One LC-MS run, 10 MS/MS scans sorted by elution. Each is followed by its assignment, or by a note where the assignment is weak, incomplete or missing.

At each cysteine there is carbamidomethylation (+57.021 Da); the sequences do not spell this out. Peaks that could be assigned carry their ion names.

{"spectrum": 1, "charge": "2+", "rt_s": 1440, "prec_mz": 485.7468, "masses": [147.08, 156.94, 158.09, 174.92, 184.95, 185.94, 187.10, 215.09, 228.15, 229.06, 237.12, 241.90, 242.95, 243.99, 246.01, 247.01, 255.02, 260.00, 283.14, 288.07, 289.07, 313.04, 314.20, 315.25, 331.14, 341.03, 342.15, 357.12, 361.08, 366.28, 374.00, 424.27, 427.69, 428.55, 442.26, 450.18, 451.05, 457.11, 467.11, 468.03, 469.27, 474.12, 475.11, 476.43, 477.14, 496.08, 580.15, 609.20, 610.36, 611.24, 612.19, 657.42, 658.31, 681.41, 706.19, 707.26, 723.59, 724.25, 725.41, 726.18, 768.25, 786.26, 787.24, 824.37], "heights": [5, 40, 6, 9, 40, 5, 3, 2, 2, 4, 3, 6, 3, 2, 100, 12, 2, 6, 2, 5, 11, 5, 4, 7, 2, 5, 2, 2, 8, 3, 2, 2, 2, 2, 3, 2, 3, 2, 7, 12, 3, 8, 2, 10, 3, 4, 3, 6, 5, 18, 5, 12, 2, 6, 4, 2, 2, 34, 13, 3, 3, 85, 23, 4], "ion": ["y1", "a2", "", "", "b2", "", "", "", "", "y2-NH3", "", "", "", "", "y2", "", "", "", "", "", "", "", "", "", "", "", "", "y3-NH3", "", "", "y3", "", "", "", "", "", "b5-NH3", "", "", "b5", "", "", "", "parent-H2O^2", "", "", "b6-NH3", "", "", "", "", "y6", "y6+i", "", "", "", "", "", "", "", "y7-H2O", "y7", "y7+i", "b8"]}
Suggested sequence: ALEN[Ammonia-loss]GEQVK - uncertain; else ALENGEQ[Ammonia-loss]VK - outside chance
The fragments leave the site open.

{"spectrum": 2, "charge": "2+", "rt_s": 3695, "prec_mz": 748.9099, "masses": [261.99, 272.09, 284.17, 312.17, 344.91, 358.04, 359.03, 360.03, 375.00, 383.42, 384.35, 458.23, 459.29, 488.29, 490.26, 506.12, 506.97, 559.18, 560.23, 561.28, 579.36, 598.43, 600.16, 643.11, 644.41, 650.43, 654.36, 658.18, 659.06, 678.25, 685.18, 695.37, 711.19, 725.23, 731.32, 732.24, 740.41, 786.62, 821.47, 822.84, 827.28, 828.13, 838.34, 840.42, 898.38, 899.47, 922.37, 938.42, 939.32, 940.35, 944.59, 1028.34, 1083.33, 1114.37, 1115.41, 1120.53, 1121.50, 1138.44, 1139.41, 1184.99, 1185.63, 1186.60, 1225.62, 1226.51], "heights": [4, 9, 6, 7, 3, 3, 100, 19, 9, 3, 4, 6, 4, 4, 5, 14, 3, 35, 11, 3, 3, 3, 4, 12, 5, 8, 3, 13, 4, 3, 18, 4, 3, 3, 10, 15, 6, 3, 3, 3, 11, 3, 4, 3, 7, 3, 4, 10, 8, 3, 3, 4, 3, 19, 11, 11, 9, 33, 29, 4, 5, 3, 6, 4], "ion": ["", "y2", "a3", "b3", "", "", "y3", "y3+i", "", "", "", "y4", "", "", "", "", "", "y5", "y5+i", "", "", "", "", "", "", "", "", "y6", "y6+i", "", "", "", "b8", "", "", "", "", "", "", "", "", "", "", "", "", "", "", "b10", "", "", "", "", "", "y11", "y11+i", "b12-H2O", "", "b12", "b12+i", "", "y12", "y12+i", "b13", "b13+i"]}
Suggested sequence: VVLASN[Ammonia-loss]GSQVTVSPR - favoured

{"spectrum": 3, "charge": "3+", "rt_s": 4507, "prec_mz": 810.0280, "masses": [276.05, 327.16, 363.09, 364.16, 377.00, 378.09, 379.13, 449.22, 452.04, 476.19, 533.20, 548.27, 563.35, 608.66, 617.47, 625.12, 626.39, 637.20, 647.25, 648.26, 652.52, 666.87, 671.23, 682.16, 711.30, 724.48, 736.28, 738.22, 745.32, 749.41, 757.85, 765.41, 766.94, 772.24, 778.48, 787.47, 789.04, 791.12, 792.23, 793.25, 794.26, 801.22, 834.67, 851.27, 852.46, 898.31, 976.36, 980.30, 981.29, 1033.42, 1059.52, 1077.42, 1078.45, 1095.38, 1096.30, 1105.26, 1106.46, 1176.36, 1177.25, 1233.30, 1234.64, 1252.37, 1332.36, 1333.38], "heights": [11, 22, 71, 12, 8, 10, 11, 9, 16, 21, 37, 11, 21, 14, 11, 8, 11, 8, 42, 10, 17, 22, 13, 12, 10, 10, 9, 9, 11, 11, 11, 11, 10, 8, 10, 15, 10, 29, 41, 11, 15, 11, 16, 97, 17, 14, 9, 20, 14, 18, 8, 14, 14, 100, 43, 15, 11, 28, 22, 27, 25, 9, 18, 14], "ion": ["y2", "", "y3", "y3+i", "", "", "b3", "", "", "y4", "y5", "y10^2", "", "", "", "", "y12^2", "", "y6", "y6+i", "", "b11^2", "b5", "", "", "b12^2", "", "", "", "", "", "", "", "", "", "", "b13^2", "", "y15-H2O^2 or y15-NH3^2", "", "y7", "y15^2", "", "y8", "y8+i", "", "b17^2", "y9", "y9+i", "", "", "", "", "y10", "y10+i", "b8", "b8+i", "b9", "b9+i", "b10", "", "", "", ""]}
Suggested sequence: SYQEYRDYAGVDEGM[Oxidation]NGLSTR isolated at M+1 - secure
Modifications: oxidation on M15 | Calculated mass: 2426.0445 Da | Matched intensity: 62% | Bonds covered: 15 of 20

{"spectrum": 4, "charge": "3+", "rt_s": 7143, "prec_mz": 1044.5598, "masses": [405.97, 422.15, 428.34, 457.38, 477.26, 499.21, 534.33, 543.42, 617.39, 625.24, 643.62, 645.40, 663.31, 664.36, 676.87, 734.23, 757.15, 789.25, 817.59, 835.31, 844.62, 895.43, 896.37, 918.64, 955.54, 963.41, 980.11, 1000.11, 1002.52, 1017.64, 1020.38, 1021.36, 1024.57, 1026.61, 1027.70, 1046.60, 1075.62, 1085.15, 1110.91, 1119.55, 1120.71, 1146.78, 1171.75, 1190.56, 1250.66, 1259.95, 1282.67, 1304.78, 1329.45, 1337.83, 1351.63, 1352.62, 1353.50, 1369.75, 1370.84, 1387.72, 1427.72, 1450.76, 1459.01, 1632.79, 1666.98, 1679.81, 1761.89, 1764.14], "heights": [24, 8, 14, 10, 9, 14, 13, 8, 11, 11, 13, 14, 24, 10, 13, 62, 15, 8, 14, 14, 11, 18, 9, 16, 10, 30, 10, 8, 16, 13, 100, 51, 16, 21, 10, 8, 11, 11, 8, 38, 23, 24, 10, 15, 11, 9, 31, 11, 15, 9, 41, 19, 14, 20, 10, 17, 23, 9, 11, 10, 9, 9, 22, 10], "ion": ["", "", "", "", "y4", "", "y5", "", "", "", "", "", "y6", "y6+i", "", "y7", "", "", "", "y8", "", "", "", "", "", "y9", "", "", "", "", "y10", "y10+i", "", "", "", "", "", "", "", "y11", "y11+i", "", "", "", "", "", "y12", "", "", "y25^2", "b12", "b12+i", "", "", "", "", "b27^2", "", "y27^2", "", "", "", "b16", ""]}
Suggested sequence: LTIEPSVKNQQLPLTVSYVGQTAEGAQMK isolated at M+1 - probable; else LTIEPSVKNQQ[Deamidated]LPLTVSYVGQTAEGAQMK - outside chance
Deamidation and a 13C precursor both add about 1 Da.
Modifications: none | Calculated mass: 3129.6380 Da | Matched intensity: 48% | Bonds covered: 14 of 28

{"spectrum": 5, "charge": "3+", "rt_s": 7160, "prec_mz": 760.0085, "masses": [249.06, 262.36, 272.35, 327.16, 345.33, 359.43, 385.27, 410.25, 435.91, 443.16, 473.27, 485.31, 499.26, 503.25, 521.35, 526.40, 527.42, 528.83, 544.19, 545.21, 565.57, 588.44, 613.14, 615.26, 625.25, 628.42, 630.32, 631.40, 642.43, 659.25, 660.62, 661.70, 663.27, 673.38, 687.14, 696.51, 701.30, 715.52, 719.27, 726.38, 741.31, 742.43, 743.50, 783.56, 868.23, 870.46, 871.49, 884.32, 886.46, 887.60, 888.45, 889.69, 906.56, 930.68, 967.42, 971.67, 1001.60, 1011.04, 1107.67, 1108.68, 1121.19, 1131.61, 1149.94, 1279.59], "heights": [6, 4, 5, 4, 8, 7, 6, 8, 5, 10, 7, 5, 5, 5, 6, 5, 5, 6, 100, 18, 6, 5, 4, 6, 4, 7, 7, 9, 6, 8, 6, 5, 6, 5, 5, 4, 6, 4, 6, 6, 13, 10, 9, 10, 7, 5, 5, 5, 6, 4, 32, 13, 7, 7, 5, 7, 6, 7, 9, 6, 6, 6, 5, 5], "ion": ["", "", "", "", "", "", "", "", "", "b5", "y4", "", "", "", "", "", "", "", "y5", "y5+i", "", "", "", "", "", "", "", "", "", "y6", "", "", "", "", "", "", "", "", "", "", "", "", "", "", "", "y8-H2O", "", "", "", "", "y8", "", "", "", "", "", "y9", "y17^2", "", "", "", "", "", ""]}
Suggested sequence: SGLNAENYENFIQTDAAINR with a calcium ion in place of two protons (+37.947 Da); the site is not settled - uncertain

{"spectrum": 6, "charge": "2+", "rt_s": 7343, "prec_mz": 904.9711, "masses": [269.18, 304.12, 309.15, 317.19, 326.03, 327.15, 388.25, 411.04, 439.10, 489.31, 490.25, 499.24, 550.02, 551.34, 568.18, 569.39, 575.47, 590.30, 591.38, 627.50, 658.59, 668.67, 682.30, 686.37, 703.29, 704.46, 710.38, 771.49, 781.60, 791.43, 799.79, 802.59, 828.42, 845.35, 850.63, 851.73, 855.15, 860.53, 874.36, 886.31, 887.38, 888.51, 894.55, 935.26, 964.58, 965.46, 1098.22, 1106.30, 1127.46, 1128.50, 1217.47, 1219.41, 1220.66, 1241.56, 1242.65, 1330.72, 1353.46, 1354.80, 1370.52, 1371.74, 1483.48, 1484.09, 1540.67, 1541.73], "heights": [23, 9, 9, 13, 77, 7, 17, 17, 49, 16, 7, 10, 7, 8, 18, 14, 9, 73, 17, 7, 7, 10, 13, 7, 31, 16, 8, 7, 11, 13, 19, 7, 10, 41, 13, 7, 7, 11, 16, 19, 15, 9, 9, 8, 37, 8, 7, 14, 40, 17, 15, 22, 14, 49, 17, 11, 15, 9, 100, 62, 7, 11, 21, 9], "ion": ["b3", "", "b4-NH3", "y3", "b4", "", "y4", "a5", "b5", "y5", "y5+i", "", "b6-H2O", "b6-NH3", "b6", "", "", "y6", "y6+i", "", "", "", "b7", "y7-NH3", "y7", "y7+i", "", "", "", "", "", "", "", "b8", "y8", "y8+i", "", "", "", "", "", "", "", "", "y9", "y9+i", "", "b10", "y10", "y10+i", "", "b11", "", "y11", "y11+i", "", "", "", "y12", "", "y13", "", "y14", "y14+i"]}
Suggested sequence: [Delta:H(2)C(2)]-NGAGIENYNFITTAGLK - probable
Modifications: an acetaldehyde adduct on the N-terminus | Calculated mass: 1807.9105 Da | Matched intensity: 68% | Bonds covered: 12 of 16

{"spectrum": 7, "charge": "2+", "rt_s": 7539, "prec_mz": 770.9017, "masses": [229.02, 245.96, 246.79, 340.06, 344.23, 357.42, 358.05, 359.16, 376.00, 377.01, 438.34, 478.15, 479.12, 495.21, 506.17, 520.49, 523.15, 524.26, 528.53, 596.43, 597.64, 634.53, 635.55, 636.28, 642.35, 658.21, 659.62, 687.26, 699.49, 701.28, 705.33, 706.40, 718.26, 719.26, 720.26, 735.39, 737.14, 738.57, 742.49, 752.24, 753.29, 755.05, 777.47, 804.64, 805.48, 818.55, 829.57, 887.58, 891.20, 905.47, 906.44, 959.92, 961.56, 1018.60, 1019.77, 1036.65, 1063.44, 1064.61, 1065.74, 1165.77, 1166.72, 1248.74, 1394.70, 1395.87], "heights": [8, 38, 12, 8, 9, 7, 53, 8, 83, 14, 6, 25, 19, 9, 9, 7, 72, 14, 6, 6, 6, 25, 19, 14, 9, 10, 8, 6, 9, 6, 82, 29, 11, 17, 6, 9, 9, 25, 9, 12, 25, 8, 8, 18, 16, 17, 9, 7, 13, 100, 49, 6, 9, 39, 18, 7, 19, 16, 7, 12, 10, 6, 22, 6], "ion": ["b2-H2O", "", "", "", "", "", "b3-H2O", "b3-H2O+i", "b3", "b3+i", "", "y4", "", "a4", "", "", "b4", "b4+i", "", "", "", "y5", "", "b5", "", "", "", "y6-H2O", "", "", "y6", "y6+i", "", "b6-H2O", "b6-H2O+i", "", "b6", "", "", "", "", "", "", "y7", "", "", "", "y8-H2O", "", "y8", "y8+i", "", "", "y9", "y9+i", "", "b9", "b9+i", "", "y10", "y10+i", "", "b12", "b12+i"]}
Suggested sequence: [Formyl]-MSEFITVARPYAK - probable
Modifications: formylation on the N-terminus | Calculated mass: 1539.7756 Da | Matched intensity: 67% | Bonds covered: 8 of 12

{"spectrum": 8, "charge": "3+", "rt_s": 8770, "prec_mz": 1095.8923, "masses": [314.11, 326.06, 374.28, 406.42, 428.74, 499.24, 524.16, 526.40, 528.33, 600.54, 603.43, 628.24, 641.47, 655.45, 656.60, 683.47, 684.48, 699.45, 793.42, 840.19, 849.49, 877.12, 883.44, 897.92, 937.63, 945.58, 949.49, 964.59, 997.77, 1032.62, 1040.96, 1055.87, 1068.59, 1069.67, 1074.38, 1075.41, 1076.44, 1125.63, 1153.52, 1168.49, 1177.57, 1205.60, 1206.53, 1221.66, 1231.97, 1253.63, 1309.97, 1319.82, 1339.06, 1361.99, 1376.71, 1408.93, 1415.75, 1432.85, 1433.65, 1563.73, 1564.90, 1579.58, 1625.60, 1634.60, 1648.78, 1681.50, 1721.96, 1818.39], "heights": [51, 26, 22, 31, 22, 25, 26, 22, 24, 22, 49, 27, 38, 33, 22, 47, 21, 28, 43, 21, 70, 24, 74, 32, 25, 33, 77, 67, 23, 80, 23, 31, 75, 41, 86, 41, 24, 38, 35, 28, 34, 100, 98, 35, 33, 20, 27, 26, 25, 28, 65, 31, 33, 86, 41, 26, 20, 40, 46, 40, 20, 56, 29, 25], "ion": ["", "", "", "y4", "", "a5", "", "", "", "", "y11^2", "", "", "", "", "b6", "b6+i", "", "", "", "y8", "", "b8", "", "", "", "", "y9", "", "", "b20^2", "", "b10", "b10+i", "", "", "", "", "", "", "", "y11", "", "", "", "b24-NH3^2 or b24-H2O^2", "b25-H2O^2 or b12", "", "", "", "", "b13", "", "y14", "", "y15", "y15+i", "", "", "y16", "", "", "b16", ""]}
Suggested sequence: AIDQVRAEGQQLVNQAMGGILQDSINEMGAK isolated at M+1 - probable
Modifications: none | Calculated mass: 3283.6289 Da | Matched intensity: 36% | Bonds covered: 11 of 30

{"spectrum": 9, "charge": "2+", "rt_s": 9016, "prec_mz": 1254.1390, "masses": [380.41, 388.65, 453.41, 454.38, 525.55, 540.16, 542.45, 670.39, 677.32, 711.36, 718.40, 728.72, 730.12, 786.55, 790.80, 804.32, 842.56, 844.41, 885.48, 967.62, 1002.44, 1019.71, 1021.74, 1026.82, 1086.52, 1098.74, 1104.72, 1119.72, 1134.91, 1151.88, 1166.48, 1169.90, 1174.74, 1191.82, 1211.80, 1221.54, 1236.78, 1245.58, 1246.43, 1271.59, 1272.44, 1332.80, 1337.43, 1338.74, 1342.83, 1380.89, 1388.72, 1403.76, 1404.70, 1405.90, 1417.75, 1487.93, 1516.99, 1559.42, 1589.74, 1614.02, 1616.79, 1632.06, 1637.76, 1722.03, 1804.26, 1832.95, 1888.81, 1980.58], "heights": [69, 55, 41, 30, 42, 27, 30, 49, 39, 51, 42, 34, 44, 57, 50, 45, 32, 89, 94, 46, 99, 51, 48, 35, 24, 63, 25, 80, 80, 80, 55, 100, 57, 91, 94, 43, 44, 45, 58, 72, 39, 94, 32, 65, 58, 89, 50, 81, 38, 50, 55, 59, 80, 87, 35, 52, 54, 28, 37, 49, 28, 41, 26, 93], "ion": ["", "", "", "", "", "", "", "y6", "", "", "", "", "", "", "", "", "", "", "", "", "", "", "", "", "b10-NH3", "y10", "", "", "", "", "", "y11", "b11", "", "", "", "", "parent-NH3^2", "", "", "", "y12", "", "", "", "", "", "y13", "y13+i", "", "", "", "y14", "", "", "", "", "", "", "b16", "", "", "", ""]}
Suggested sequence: LFDWGGAENLAYATLVDEGIPVR isolated at M+1 - uncertain; else LFDWGGAEN[Deamidated]LAYATLVDEGIPVR - outside chance
Deamidation and a 13C precursor both add about 1 Da.

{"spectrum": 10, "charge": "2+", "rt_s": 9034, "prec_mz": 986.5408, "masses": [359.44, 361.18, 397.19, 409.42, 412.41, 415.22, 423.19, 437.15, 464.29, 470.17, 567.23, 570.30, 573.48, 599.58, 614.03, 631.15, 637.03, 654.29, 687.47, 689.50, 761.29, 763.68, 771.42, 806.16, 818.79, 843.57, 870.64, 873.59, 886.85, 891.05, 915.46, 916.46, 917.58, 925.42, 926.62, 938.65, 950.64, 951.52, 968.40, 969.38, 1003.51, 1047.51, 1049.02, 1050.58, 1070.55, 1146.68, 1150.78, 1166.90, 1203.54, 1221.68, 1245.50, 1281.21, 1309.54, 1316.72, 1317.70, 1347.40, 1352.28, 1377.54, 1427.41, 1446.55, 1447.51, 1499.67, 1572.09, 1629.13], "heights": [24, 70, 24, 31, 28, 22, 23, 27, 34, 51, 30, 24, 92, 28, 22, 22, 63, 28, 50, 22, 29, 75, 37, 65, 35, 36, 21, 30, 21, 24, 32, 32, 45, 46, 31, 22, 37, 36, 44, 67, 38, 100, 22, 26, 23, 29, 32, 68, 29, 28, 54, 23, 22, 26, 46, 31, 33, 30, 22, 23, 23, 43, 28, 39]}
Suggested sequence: unknown

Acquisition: The biological material was derived from Escherichia coli. The study compares the proteome of Escherichia coli in exponential growth in LB with cells that were suddenly shifted to carbon-free M9 salts for 4 hours. Each condition has two biological replicates, analysed label-free. Protease for the digest: trypsin. MS/MS on LTQ Orbitrap Elite, fragmentation by CID. Low-resolution MS/MS; allow 0.5 m/z on fragment masses.